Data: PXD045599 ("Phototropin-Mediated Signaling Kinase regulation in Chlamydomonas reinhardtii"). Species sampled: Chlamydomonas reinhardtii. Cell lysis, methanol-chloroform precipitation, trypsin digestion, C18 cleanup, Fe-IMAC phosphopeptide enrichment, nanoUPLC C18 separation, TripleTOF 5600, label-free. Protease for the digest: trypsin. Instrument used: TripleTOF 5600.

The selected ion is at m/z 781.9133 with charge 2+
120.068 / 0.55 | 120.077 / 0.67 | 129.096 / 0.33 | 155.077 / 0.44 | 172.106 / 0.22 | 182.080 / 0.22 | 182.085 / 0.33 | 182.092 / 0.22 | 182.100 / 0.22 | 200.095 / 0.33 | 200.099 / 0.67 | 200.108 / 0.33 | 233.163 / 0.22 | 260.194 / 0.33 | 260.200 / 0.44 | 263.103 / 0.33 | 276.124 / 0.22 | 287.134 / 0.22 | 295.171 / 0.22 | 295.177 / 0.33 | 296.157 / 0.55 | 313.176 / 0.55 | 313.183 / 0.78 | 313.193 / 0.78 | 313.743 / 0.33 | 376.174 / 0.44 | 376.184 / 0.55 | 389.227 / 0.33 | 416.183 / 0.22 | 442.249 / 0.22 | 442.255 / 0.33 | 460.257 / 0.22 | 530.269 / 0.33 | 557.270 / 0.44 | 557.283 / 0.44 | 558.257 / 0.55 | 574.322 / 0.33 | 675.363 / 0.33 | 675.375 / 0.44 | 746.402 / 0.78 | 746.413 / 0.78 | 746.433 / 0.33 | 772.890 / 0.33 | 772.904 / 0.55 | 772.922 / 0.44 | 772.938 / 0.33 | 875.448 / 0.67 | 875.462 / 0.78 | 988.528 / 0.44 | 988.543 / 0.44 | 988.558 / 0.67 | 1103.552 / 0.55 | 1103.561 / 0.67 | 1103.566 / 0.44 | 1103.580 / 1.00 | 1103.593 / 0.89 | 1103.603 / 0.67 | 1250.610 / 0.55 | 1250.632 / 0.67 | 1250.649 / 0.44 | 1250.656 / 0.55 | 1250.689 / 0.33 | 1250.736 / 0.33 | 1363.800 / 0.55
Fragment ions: 260.194: y2, 574.322: y5, 675.363: y6, 746.402: y7, 875.448: y8, 988.528: y9, 1103.561: y10, 1250.632: y11, 313.183: b3, 460.257: b4, 1103.552: b10, 557.283: y5-NH3, 182.092: b2-H2O, 295.177: b3-H2O, 296.157: b3-NH3, 442.249: b4-H2O, 557.270: b5-H2O, 558.257: b5-NH3, 172.106: a2, 772.904: precursor-H2O 2+, 287.134: internal ATN, 376.184: internal LFD
Candidates:
- QALFDLEATNAELK (99%)
Formula: C69H111N17O24; Monoisotopic mass: 1561.7988 Da; Explained intensity: 34%; Backbone bonds with an ion: 9 of 13; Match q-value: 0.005; Protein match: 40S ribosomal protein S7 (CHLRE_12g498900v5, A8JGI9); Position in protein: 26-39; Species: Chlamydomonas reinhardtii